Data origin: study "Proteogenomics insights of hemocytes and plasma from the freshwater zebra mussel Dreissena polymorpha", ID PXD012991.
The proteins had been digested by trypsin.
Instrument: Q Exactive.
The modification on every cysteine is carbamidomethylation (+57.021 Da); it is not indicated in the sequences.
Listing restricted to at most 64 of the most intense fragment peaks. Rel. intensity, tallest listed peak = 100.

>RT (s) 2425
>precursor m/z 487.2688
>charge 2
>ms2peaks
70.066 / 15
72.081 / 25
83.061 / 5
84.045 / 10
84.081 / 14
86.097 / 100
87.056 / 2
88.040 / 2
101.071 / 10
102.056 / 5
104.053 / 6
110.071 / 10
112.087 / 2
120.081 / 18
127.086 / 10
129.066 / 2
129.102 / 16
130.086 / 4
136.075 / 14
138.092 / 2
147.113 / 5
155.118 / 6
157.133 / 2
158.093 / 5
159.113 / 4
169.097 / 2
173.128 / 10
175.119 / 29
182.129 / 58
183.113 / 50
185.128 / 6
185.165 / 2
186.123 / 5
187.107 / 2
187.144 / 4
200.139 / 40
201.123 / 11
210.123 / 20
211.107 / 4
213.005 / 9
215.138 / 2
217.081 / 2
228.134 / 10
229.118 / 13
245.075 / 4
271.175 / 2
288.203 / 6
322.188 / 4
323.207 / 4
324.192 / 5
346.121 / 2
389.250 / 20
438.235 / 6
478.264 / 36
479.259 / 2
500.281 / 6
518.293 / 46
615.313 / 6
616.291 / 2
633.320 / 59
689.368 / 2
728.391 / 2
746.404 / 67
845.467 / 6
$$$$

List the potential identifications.
QVLDETLR (secure, 99%)

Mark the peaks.
V immonium = 72.081; E-H2O immonium = 84.045; L/I immonium = 86.097; D immonium = 88.040; a1 = 101.071; E immonium = 102.056; R-NH3 immonium = 112.087; y1-NH3 = 158.093; y1 = 175.119; internal-TL-CO = 187.144; a2 = 200.139; internal-LD-CO = 201.123; b2-H2O = 210.123; b2-NH3 = 211.107; internal-TL = 215.138; internal-DE-CO = 217.081; b2 = 228.134; internal-LD = 229.118; internal-DE = 245.075; y2-NH3 = 271.175; y2 = 288.203; b3-H2O = 323.207; b3-NH3 = 324.192; y3 = 389.250; b4-H2O = 438.235; parent-H2O++ = 478.264; y4-H2O = 500.281; y4 = 518.293; y5-H2O = 615.313; y5-NH3 = 616.291; y5 = 633.320; y6-H2O = 728.391; y6 = 746.404; y7 = 845.467

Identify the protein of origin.
Cytochrome P450 20A1 (DPMN_065810, A0A9D3YXV1), residues 328 to 335; number of other genes with the same peptide: 2.